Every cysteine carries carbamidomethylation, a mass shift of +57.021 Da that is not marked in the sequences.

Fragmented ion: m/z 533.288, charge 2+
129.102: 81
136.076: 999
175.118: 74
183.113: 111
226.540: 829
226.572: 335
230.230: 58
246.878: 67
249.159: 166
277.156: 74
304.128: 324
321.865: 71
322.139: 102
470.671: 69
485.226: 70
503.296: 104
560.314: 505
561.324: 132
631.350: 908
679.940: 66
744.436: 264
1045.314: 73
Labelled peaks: 175.12: y1+ | 503.30: y5+ | 560.31: y6+ | 631.35: y7+ | 744.44: y8+ | 322.14: b3+ | 304.13: b3-H2O+ | 249.16: internal YI-CO | 277.16: internal YI | 136.08: imm(Y)
Leading candidate: ASYIAGASIGR
Confidence in the match: high
Other contenders: n/a
Modified residues: none
Molecular formula: C46H76N14O15
Calculated monoisotopic mass: 1064.5615 Da
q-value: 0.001
Source protein: Tetratricopeptide repeat protein (CBS1_04210, A0ABX5QS76)
Location: 110-120
Observed mass: 1064.561 Da

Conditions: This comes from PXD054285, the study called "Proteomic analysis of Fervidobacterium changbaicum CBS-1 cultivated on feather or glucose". The sample is from Fervidobacterium changbaicum. Sample conditions: strain: CBS-1; genome: CP026721. The proteins had been digested by trypsin. The experiment used Orbitrap Exploris 480 as its mass spectrometer.